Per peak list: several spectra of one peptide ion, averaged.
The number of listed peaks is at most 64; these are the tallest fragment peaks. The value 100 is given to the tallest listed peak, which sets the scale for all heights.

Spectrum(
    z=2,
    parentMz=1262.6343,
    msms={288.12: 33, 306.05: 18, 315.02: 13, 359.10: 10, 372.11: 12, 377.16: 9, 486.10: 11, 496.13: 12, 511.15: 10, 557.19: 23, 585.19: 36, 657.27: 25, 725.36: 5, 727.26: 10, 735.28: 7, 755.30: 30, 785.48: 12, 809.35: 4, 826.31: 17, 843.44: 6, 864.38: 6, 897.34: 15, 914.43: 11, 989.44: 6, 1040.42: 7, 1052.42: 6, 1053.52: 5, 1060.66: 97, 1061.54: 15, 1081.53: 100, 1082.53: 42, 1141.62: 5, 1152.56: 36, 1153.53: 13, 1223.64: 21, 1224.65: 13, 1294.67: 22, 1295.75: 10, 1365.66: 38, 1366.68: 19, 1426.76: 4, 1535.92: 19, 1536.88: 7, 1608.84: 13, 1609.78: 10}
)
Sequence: FASVPC(cam)GGGGVAVAAAAPAAGGAAPAAEAK, 0.90
Chemical formula: C109H174N32O35S
Matched intensity: 65%
Protein: Large ribosomal subunit protein P2A (RPP2A, P46252)
Residues: 62-91
Taxon: Zea mays
Order taken from the database: F1-S3, P5-V11, A12-V13, P18-G21, G22-A23, A24-K30
Annotated peaks: 288.12: b3-H2O | 306.05: b3 | 377.16: a4 | 657.27: y7 | 785.48: y9 | 989.44: b11 | 1060.66: y26²⁺ | 1081.53: y13 | 1082.53: y13 iso1 | 1141.62: b13-H2O | 1152.56: y14 | 1153.53: y14 iso1 | 1223.64: y15 | 1224.65: y15 iso1 | 1294.67: y16 | 1295.75: y16 iso1 | 1365.66: y17 | 1366.68: y17 iso1 | 1426.76: b17-NH3 | 1535.92: y19 | 1536.88: y19 iso1

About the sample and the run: The sample derives from Zea mays. Peptide fragmentation: HCD. MS2 resolution: low (0.5 m/z tolerance).